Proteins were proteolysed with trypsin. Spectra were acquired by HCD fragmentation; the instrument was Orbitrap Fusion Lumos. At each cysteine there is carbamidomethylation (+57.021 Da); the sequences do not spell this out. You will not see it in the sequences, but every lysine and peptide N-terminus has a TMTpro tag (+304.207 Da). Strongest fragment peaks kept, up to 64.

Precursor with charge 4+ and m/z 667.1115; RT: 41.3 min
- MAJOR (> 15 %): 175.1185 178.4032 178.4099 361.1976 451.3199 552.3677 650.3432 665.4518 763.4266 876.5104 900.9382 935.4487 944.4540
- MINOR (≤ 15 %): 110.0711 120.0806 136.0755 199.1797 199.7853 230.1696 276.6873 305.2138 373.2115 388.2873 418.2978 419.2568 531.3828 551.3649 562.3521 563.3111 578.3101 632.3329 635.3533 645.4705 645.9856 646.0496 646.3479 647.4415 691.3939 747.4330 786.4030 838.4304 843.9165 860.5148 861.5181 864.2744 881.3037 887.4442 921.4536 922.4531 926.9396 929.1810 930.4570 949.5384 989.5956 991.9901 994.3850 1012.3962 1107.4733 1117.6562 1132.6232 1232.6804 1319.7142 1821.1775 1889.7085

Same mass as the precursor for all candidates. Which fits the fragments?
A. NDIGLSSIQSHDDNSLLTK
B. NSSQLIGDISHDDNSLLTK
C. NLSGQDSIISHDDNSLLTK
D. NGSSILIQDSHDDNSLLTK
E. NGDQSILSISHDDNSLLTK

Answer: D, NGSSILIQDSHDDNSLLTK. How many b and y ions does each candidate match? 11 for A, 11 for B, 11 for C, 17 for D and 11 for E.

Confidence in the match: 0.99
Peak annotations:
110.07 immonium H
276.69 y2^2
305.21 cleaved tag
419.26 b1
451.32 y1
552.37 y2
563.31 b3
632.33 b4-18
647.44 y3-18
650.34 b4
665.45 y3
763.43 b5
786.40 b12^2
843.92 b13^2
876.51 b6
900.94 b14^2
935.45 b15-18^2
944.45 b15^2
989.60 b7
991.99 b16-18^2
1117.66 b8
1232.68 b9
1319.71 b10